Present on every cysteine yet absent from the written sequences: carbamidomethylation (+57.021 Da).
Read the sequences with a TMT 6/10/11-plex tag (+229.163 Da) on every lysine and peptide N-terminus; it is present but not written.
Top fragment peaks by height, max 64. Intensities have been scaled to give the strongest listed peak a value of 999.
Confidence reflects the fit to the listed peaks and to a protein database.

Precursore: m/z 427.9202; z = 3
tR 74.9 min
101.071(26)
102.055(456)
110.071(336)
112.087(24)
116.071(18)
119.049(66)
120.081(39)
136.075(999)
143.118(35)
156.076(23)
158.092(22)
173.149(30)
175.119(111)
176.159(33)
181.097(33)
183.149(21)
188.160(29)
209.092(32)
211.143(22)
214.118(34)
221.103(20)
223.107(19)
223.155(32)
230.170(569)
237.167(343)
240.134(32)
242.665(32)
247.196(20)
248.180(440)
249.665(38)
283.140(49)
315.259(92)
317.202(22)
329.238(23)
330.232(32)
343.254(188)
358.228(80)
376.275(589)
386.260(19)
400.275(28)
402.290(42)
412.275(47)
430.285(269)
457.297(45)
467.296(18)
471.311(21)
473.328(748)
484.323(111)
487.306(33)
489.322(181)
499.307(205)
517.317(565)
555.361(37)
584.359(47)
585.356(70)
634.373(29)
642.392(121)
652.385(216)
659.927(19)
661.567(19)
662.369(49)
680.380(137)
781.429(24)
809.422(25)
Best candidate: LSSYEPK
Estimated confidence: 99%
Chemical formula: C53[13C]8H98N10[15N]2O17
Error: +0.4 ppm
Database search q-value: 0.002
From protein: Inhibitor of nuclear factor kappa-B kinase-interacting protein (Ikbip, Q9DBZ1)
Neutral mass: 1280.739 Da
Fragment annotation: 102.055: imm E | 136.075: imm Y | 230.170: tag ion | 237.167: y(2)++ | 315.259: a(1) | 343.254: b(1) | 376.275: y(1) | 402.290: a(2) | 412.275: b(2)-H2O | 430.285: b(2) | 473.328: y(2) | 489.322: a(3) | 499.307: b(3)-H2O | 517.317: b(3) | 584.359: y(3)-H2O | 652.385: a(4) | 662.369: b(4)-H2O | 680.380: b(4) | 781.429: a(5) | 809.422: b(5)

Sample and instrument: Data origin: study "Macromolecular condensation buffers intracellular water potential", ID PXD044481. The biological source of the sample is Mus musculus. The sample was digested using trypsin. Recorded with HCD fragmentation (instrument: Q Exactive).